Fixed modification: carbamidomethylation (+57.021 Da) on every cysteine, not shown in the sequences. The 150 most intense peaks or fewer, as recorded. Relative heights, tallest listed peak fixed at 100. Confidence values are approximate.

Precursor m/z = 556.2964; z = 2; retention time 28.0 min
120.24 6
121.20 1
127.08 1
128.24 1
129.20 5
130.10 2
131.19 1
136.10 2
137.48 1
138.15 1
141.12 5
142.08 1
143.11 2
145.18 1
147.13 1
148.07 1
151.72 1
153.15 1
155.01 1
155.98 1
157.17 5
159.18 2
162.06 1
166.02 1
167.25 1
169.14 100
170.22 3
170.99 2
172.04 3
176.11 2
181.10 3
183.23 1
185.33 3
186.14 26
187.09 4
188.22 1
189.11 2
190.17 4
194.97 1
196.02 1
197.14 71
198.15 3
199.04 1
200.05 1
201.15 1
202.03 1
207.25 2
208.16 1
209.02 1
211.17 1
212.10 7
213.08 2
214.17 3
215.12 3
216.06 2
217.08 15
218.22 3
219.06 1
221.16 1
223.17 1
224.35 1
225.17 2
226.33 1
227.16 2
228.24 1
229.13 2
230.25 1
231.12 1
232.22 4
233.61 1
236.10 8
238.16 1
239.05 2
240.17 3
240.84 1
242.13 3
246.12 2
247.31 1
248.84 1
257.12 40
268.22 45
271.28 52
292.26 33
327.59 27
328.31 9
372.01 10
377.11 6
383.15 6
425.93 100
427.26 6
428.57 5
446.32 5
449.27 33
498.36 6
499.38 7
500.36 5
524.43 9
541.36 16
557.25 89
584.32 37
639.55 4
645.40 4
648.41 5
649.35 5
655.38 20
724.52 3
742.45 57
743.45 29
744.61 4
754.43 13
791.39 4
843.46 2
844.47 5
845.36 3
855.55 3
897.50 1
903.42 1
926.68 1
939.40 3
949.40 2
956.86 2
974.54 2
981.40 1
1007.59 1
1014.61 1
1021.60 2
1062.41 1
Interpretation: ANALPAQDVGR
Confidence in the match: 0.99
Theoretical neutral mass: 1110.5782 Da; Precursor mass error: +0.1 ppm; Intensity explained: 32%; Bonds covered: 6 of 10; Organism: Mycolicibacterium smegmatis; Neutral mass: 1110.578 Da; Order not fixed by the main ion series: A1-N2, A6-Q7, D8-V9, G10-R11
Peak assignments: 169.14 -> b(2)-NH3, 742.45 -> y(7), 257.12 -> b(3), 449.27 -> b(5)-H2O, 743.45 -> y(7) iso1, 186.14 -> b(2), 372.01 -> y(7)++, 157.17 -> y(1)-H2O, 649.35 -> b(7)-NH3, 648.41 -> b(7)-H2O, 446.32 -> y(4), 645.40 -> y(6), 232.22 -> y(2), 724.52 -> y(7)-H2O, 855.55 -> y(8), 215.12 -> y(2)-NH3, 214.17 -> y(2)-H2O, 240.17 -> b(3)-NH3, 239.05 -> b(3)-H2O

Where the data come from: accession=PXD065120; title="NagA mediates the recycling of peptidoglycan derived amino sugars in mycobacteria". The sample is from Mycolicibacterium smegmatis. The sample: material: whole cells; medium: Middlebrook 7H9; time: mid-exponential phase (OD600 0.8); genotype: wild type. The enzyme used for digestion was trypsin. Spectrometer: Orbitrap Fusion. Fragment m/z values are accurate only to about 0.5.